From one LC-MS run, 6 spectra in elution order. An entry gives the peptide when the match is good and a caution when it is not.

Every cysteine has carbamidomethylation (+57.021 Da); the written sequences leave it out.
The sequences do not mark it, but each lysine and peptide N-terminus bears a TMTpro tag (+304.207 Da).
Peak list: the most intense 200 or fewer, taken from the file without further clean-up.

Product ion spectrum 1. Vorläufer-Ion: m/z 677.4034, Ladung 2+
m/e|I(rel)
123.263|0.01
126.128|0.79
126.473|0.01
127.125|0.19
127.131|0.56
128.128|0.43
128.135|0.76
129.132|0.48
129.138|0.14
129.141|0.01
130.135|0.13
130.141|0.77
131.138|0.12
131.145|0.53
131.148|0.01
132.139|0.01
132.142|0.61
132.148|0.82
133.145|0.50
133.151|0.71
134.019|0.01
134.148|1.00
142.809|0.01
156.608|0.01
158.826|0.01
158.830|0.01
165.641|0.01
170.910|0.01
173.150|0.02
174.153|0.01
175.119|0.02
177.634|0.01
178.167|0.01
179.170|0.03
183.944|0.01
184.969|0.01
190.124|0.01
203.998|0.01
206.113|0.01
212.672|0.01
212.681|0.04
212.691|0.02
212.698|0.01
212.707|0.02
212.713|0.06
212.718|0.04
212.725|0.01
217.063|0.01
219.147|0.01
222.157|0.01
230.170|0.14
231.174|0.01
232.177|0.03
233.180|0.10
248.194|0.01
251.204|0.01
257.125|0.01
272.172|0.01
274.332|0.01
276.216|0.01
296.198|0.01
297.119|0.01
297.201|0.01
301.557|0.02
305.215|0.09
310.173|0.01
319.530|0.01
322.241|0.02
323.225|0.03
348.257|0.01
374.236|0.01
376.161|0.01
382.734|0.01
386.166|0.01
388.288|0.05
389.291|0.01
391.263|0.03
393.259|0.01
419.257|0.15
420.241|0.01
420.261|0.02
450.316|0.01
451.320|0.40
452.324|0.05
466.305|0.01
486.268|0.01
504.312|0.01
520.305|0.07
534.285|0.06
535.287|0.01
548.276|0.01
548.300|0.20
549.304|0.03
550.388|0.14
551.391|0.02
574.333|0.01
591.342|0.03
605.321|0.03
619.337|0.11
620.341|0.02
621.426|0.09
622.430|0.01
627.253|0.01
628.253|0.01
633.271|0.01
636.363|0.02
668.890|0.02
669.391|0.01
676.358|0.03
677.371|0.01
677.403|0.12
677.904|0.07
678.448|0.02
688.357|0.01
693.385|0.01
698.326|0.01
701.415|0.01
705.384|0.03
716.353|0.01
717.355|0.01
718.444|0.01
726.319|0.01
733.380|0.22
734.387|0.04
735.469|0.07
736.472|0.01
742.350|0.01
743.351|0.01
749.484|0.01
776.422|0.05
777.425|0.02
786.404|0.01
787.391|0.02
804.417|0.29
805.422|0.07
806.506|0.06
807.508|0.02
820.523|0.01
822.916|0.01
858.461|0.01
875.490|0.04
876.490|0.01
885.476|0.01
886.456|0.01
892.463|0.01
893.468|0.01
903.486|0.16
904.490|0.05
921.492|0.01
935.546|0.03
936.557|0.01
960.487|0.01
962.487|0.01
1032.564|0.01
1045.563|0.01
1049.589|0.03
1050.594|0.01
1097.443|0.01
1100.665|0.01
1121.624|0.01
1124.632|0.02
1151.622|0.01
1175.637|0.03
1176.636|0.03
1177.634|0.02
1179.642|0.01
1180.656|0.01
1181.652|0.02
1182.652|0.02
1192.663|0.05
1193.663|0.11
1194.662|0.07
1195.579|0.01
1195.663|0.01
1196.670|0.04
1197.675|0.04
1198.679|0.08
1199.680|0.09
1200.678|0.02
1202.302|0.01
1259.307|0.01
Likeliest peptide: NEANAVK
Estimated probability: 0.98
Protein match: E3 SUMO-protein ligase RanBP2 (Ranbp2, A0A8I5YC36)
Annotated peaks: y1 at 451.320, y2 at 550.388, y3 at 621.426, y4 at 735.469, y5 at 806.506, y6 at 935.546, b1 at 419.257, b2 at 548.300, b3 at 619.337, b4 at 733.380, b5 at 804.417, b6 at 903.486, y4-NH3 at 718.444, b4-NH3 at 716.353, b5-H2O at 786.404, b5-NH3 at 787.391, b6-H2O at 885.476, b6-NH3 at 886.456, a1 at 391.263, a2 at 520.305, a3 at 591.342, a4 at 705.384, a5 at 776.422, a6 at 875.490, precursor-NH3(2+) at 668.890, precursor(2+) at 677.403, internal ANA at 257.125, internal EANA at 386.166, whole tag at 305.215, reporter ion at 126.128, reporter ion at 127.125, reporter ion at 127.131, reporter ion at 128.128, reporter ion at 128.135, reporter ion at 129.132, reporter ion at 129.138, reporter ion at 129.141, reporter ion at 130.135, reporter ion at 130.141, reporter ion at 131.138, reporter ion at 131.145, reporter ion at 131.148, reporter ion at 132.139, reporter ion at 132.142, reporter ion at 132.148, reporter ion at 133.145, reporter ion at 133.151, reporter ion at 134.148, b1 isotope at 420.261, y1 isotope at 452.324, b2 isotope at 549.304, y2 isotope at 551.391, b3 isotope at 620.341, y3 isotope at 622.430, precursor-NH3(2+) isotope at 669.391, precursor(2+) isotope at 677.904, b4-NH3 isotope at 717.355, b4 isotope at 734.387, y4 isotope at 736.472, a5 isotope at 777.425, b5 isotope at 805.422, y5 isotope at 807.508, a6 isotope at 876.490, b6 isotope at 904.490, y6 isotope at 936.557

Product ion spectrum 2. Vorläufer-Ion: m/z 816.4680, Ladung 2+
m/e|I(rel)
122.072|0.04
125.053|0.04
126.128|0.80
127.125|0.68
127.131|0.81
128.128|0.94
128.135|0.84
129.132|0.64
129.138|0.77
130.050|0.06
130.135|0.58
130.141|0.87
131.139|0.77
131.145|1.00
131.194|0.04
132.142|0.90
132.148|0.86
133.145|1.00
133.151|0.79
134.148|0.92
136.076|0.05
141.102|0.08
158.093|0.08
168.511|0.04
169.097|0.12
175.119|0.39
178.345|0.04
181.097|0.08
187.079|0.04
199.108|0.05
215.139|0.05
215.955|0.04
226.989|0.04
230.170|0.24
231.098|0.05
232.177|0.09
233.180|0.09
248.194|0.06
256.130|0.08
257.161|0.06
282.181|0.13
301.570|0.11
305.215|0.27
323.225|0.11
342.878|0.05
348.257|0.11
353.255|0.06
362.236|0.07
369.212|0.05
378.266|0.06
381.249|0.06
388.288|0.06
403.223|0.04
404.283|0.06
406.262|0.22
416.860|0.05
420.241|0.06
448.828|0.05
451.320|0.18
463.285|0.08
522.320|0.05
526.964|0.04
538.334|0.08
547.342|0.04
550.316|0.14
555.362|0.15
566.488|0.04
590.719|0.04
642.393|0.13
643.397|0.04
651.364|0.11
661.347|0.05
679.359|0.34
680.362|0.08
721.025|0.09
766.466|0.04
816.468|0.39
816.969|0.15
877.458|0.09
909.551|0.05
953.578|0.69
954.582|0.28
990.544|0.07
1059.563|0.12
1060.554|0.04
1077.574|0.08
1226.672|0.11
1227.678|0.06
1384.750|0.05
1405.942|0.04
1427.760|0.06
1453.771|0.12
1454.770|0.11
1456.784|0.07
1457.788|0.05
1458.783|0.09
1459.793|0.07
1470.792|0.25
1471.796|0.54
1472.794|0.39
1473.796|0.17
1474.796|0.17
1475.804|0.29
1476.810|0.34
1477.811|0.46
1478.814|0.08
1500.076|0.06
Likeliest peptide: TGSEPTLSPALVR
Estimated probability: 0.99
Protein match: Breast cancer anti-estrogen resistance protein 3 homolog (Bcar3, D3ZAZ5)
Annotated peaks: y1 at 175.119, y5 at 555.362, y6 at 642.393, y9 at 953.578, y12 at 1226.672, b1 at 406.262, b2 at 463.285, b3 at 550.316, b4 at 679.359, b6 at 877.458, b7 at 990.544, b8 at 1077.574, y1-NH3 at 158.093, y2-NH3 at 257.161, y5-NH3 at 538.334, b4-H2O at 661.347, b8-H2O at 1059.563, a1 at 378.266, a3 at 522.320, a4 at 651.364, precursor(2+) at 816.468, internal SPA at 256.130, internal PAL at 282.181, internal LSPA at 369.212, internal PALV at 381.249, whole tag at 305.215, reporter ion at 126.128, reporter ion at 127.125, reporter ion at 127.131, reporter ion at 128.128, reporter ion at 128.135, reporter ion at 129.132, reporter ion at 129.138, reporter ion at 130.135, reporter ion at 130.141, reporter ion at 131.139, reporter ion at 131.145, reporter ion at 132.142, reporter ion at 132.148, reporter ion at 133.145, reporter ion at 133.151, reporter ion at 134.148, y6 isotope at 643.397, b4 isotope at 680.362, precursor(2+) isotope at 816.969, y9 isotope at 954.582, y12 isotope at 1227.678

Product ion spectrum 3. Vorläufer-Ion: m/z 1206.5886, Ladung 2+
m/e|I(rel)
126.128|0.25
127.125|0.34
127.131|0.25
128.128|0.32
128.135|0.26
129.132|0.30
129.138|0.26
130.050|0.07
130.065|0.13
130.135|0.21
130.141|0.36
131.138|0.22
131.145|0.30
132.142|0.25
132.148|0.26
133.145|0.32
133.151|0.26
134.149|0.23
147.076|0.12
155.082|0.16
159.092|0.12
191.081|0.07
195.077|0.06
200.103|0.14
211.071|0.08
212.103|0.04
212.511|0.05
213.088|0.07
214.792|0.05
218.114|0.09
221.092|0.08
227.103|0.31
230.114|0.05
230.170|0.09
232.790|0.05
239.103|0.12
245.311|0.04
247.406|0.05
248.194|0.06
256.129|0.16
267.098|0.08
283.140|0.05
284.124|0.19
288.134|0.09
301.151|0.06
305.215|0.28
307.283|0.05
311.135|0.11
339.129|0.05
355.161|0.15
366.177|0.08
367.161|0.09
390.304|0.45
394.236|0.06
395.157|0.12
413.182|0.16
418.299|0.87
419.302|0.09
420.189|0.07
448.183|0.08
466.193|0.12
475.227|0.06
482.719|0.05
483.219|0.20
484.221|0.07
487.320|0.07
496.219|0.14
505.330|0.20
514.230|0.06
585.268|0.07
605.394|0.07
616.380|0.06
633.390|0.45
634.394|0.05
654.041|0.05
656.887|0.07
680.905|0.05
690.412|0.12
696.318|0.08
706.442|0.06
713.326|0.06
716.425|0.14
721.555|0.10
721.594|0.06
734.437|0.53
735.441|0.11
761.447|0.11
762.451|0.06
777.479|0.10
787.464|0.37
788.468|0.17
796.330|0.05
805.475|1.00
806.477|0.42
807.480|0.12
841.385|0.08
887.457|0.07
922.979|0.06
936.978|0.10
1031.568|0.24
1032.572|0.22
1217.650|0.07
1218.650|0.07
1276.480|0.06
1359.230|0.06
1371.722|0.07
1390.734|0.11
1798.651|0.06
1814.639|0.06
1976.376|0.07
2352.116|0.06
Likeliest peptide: ISQTAPEWTAQAMEAQM(+15.99)AQ
Estimated probability: 0.55
Competing matches: ISQTAPEWTAQAM(+15.99)EAQMAQ (0.35)
Protein match: COP9 signalosome complex subunit 4 (Cops4, Q68FS2)
Annotated peaks (best match): y1 at 147.076, y2 at 218.114, b1 at 418.299, b2 at 505.330, b3 at 633.390, b4 at 734.437, b5 at 805.475, b7 at 1031.568, b8 at 1217.650, y2-H2O at 200.103, y3-CH4SO at 301.151, b2-H2O at 487.320, b4-H2O at 716.425, b5-H2O at 787.464, b10-H2O at 1371.722, a1 at 390.304, a3 at 605.394, a4 at 706.442, a5 at 777.479, internal QT-H2O at 212.103, internal PE at 227.103, internal QT at 230.114, internal WT at 288.134, internal PEW at 413.182, internal APEW at 484.221, internal PEWT at 514.230, internal PEWTA at 585.268, internal PEWTAQ at 713.326, immonium W at 159.092, whole tag at 305.215, reporter ion at 126.128, reporter ion at 127.125, reporter ion at 127.131, reporter ion at 128.128, reporter ion at 128.135, reporter ion at 129.132, reporter ion at 129.138, reporter ion at 130.135, reporter ion at 130.141, reporter ion at 131.138, reporter ion at 131.145, reporter ion at 132.142, reporter ion at 132.148, reporter ion at 133.145, reporter ion at 133.151, reporter ion at 134.149, b1 isotope at 419.302, b3 isotope at 634.394, b4 isotope at 735.441, b5-H2O isotope at 788.468, b5 isotope at 806.477, b5 2nd isotope at 807.480, b7 isotope at 1032.572, b8 isotope at 1218.650

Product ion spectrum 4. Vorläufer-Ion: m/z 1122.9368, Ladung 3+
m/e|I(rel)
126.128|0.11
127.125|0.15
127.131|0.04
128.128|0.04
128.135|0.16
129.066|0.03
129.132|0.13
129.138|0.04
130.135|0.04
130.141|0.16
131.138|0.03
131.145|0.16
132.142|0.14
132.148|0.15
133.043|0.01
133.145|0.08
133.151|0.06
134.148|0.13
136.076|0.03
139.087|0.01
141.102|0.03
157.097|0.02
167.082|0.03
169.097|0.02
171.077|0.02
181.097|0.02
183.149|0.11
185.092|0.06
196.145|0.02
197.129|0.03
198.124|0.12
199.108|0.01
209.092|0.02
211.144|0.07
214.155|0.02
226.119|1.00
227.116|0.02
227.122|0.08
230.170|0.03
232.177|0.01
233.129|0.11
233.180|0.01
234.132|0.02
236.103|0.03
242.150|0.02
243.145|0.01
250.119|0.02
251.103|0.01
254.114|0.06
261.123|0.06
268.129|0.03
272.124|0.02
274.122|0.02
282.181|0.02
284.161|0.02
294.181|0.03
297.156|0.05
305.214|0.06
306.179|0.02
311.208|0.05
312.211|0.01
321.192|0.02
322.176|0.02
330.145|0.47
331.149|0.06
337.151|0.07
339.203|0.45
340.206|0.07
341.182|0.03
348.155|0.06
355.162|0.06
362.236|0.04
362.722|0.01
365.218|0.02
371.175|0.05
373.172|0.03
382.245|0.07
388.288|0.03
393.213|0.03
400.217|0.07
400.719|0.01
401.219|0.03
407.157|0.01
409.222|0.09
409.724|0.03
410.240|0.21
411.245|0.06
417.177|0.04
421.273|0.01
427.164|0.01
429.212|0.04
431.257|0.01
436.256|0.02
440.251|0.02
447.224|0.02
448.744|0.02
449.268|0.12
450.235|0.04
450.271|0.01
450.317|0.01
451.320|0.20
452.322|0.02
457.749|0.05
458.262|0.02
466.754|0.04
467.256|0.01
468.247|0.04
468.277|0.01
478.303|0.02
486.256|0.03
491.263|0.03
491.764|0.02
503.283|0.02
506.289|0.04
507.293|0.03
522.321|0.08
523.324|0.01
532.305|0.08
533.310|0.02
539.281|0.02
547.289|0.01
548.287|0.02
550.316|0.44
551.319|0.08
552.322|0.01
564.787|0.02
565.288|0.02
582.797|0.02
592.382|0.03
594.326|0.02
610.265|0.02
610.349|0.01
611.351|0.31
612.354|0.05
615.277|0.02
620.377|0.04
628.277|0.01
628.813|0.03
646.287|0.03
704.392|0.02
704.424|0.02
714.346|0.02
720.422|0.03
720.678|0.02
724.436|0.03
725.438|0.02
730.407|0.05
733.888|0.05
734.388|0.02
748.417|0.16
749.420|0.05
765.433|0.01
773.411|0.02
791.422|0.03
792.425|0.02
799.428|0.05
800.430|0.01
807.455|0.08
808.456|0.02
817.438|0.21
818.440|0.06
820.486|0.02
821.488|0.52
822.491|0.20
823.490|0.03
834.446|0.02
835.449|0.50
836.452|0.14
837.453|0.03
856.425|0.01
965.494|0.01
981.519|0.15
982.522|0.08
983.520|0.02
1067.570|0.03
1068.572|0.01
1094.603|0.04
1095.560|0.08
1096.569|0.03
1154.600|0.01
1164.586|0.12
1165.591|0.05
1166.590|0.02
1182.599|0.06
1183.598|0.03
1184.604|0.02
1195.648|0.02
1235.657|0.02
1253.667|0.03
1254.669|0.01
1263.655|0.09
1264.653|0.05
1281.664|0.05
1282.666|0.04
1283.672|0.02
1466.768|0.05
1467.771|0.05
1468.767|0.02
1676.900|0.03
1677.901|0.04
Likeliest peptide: GSTPTSPYSVPQIAPLPSSTLCPICK
Estimated probability: 0.99
Protein match: Protein bassoon (Bsn, O88778)
Annotated peaks: y1 at 451.320, y2 at 611.351, y2(2+) at 306.179, y3 at 724.436, y3(2+) at 362.722, y4 at 821.488, y5 at 981.519, y5(2+) at 491.263, y6 at 1094.603, y7 at 1195.648, y10 at 1466.768, y10(2+) at 733.888, y12 at 1676.900, b1 at 362.236, b2 at 449.268, b3 at 550.316, b5 at 748.417, b6 at 835.449, b8 at 1095.560, b9 at 1182.599, b10 at 1281.664, y2-NH3 at 594.326, b2-H2O at 431.257, b3-H2O at 532.305, b5-H2O at 730.407, b6-H2O at 817.438, b9-H2O at 1164.586, b10-H2O at 1263.655, a2 at 421.273, a3 at 522.321, a5 at 720.422, a6 at 807.455, a8 at 1067.570, a9 at 1154.600, a10 at 1253.667, internal AP-CO at 141.102, internal SP-CO at 157.097, internal SP-H2O at 167.082, internal AP at 169.097, internal TP-H2O at 181.097, internal PL-CO at 183.149, internal SP at 185.092, internal VP at 197.129, internal PQ-CO at 198.124, internal TP at 199.108, internal PL at 211.144, internal QI-CO at 214.155, internal PQ at 226.119, internal PY-CO at 233.129, internal QI at 242.150, internal YS at 251.103, internal PSS-H2O at 254.114, internal PY at 261.123, internal PSS at 272.124, internal LC at 274.122, internal IAP at 282.181, internal SVP at 284.161, internal SPY-H2O at 330.145, internal PQI at 339.203, internal SPY at 348.155, internal LCP at 371.175, internal PSST at 373.172, internal PQIA at 410.240, internal PYSV at 447.224, internal PSSTL at 486.256, internal PQIAP at 507.293, internal PQIAPL at 620.377, internal PSSTLC at 646.287, immonium C(cam) at 133.043, immonium Y at 136.076, whole tag at 305.214, reporter ion at 126.128, reporter ion at 127.125, reporter ion at 127.131, reporter ion at 128.128, reporter ion at 128.135, reporter ion at 129.132, reporter ion at 129.138, reporter ion at 130.135, reporter ion at 130.141, reporter ion at 131.138, reporter ion at 131.145, reporter ion at 132.142, reporter ion at 132.148, reporter ion at 133.145, reporter ion at 133.151, reporter ion at 134.148, internal PQ isotope at 227.122, internal PY-CO isotope at 234.132, internal SPY-H2O isotope at 331.149, internal PQI isotope at 340.206, internal PQIA isotope at 411.245, b2 isotope at 450.271, y1 isotope at 452.322, y5(2+) isotope at 491.764, a3 isotope at 523.324, b3-H2O isotope at 533.310, b3 isotope at 551.319, b3 2nd isotope at 552.322, y2 isotope at 612.354, y3 isotope at 725.438, y10(2+) isotope at 734.388, b5 isotope at 749.420, a6 isotope at 808.456, b6-H2O isotope at 818.440, y4 isotope at 822.491, y4 2nd isotope at 823.490, b6 isotope at 836.452, b6 2nd isotope at 837.453, y5 isotope at 982.522, y5 2nd isotope at 983.520, a8 isotope at 1068.572, b8 isotope at 1096.569, b9-H2O isotope at 1165.591, b9-H2O 2nd isotope at 1166.590, b9 isotope at 1183.598, b9 2nd isotope at 1184.604, a10 isotope at 1254.669, b10-H2O isotope at 1264.653, b10 isotope at 1282.666, b10 2nd isotope at 1283.672, y10 isotope at 1467.771, y10 2nd isotope at 1468.767, y12 isotope at 1677.901

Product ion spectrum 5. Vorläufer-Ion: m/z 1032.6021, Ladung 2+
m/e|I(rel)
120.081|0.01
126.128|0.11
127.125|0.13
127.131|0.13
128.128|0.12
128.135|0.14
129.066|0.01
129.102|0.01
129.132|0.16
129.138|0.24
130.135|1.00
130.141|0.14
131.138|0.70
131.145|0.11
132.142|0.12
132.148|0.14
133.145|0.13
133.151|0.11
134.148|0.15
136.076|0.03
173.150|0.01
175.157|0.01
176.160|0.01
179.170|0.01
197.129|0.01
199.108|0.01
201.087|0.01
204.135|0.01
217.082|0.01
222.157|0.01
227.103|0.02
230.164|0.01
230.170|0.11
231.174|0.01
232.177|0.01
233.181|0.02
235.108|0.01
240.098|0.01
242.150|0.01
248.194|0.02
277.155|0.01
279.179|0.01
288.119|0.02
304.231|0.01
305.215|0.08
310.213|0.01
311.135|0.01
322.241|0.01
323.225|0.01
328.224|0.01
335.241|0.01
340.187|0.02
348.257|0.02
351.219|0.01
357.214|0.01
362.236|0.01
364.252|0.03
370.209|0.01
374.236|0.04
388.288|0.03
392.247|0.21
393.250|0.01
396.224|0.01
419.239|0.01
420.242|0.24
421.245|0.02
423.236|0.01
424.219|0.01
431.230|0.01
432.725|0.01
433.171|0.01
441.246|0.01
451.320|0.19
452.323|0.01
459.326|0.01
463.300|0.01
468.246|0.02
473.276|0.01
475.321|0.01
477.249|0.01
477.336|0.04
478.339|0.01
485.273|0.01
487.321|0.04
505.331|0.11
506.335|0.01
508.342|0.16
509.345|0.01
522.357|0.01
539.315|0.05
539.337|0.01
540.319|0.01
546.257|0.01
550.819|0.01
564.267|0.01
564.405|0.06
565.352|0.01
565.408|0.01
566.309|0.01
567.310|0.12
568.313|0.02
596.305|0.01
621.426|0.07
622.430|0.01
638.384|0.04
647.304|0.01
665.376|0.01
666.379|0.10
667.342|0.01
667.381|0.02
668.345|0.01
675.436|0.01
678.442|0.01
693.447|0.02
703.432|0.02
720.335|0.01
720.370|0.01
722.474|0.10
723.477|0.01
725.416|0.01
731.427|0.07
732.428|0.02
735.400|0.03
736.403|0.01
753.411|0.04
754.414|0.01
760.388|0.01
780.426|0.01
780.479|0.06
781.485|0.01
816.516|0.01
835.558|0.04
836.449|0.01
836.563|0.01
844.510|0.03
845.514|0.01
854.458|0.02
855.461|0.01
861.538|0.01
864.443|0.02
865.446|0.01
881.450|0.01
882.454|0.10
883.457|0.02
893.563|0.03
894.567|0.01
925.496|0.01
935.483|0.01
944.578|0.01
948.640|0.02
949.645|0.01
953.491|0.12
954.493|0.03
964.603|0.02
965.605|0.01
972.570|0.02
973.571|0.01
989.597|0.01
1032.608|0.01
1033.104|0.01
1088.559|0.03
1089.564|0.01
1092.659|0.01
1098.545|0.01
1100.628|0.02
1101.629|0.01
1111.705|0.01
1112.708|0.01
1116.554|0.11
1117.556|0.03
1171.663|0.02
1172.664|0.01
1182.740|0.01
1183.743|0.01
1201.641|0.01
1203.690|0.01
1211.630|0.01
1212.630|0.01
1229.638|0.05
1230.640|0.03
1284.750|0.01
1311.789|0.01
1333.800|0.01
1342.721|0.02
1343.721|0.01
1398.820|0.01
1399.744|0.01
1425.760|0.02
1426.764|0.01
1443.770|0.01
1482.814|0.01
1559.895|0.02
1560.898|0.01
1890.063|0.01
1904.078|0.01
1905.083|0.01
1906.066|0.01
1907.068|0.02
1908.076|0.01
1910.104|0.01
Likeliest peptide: DFVSEAYLLTLGK
Estimated probability: 0.60
Competing matches: DFVSEAYLITLGK (0.40)
Annotated peaks (best match): y1 at 451.320, y2 at 508.342, y3 at 621.426, y4 at 722.474, y5 at 835.558, y6 at 948.640, y7 at 1111.705, y8 at 1182.740, y9 at 1311.789, y10 at 1398.820, b1 at 420.242, b2 at 567.310, b3 at 666.379, b4 at 753.411, b5 at 882.454, b6 at 953.491, b7 at 1116.554, b8 at 1229.638, b9 at 1342.721, b10 at 1443.770, b4-H2O at 735.400, b5-H2O at 864.443, b6-H2O at 935.483, b7-H2O at 1098.545, b8-H2O at 1211.630, b10-H2O at 1425.760, a1 at 392.247, a2 at 539.315, a3 at 638.384, a4 at 725.416, a5 at 854.458, a6 at 925.496, a7 at 1088.559, a8 at 1201.641, internal EA at 201.087, internal SE at 217.082, internal AY at 235.108, internal YL at 277.155, internal SEA at 288.119, internal LLT-H2O at 310.213, internal LLT at 328.224, immonium F at 120.081, immonium Y at 136.076, whole tag at 305.215, reporter ion at 126.128, reporter ion at 127.125, reporter ion at 127.131, reporter ion at 128.128, reporter ion at 128.135, reporter ion at 129.132, reporter ion at 129.138, reporter ion at 130.135, reporter ion at 130.141, reporter ion at 131.138, reporter ion at 131.145, reporter ion at 132.142, reporter ion at 132.148, reporter ion at 133.145, reporter ion at 133.151, reporter ion at 134.148, a1 isotope at 393.250, b1 isotope at 421.245, y1 isotope at 452.323, y2 isotope at 509.345, a2 isotope at 540.319, b2 isotope at 568.313, y3 isotope at 622.430, b3 isotope at 667.381, y4 isotope at 723.477, b4-H2O isotope at 736.403, b4 isotope at 754.414, y5 isotope at 836.563, a5 isotope at 855.461, b5-H2O isotope at 865.446, b5 isotope at 883.457, y6 isotope at 949.645, b6 isotope at 954.493, a7 isotope at 1089.564, y7 isotope at 1112.708, b7 isotope at 1117.556, y8 isotope at 1183.743, b8-H2O isotope at 1212.630, b8 isotope at 1230.640, b9 isotope at 1343.721, b10-H2O isotope at 1426.764

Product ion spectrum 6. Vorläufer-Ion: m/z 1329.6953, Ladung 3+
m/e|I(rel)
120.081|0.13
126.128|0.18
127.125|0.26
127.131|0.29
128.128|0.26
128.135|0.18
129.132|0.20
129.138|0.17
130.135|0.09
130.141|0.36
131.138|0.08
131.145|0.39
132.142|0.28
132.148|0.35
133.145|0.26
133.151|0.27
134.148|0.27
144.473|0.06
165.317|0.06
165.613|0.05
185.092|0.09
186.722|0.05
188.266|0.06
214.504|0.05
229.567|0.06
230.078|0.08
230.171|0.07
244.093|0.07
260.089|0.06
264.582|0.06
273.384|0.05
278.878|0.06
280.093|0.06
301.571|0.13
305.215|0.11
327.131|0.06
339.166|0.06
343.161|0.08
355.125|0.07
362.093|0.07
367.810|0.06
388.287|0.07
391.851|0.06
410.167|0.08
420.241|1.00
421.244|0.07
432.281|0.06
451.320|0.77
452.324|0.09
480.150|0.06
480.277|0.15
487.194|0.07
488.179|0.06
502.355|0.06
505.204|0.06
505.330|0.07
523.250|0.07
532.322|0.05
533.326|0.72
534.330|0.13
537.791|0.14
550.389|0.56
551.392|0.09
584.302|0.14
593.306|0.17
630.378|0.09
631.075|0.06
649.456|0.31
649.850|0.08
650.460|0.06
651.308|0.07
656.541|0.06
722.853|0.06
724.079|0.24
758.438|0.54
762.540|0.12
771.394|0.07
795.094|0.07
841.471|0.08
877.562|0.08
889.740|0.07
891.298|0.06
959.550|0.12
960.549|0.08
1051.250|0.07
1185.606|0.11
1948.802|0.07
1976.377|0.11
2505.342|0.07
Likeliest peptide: DLPQTM(+15.99)DQIQDQFNDLVISDGSSLEDLVVK
Estimated probability: 0.90
Annotated peaks: y1 at 451.320, y2 at 550.389, y3 at 649.456, y4 at 762.540, y5 at 877.562, b1 at 420.241, b2 at 533.326, b3 at 630.378, b4 at 758.438, b5-H2O at 841.471, b8-CH4SO at 1185.606, a2 at 505.330, internal ND at 230.078, internal DQ at 244.093, internal SDG at 260.089, internal NDL at 343.161, internal DQFN at 505.204, immonium F at 120.081, whole tag at 305.215, reporter ion at 126.128, reporter ion at 127.125, reporter ion at 127.131, reporter ion at 128.128, reporter ion at 128.135, reporter ion at 129.132, reporter ion at 129.138, reporter ion at 130.135, reporter ion at 130.141, reporter ion at 131.138, reporter ion at 131.145, reporter ion at 132.142, reporter ion at 132.148, reporter ion at 133.145, reporter ion at 133.151, reporter ion at 134.148, b1 isotope at 421.244, y1 isotope at 452.324, b2 isotope at 534.330, y2 isotope at 551.392, y3 isotope at 650.460

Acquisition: The sample is from Rattus norvegicus. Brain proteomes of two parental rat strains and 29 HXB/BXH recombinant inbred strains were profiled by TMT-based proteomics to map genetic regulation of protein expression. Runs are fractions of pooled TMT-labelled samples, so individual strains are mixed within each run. Sample conditions: material: whole brain. The proteins underwent trypsin digestion. Fragmentation was carried out by HCD, with Orbitrap Fusion as the instrument.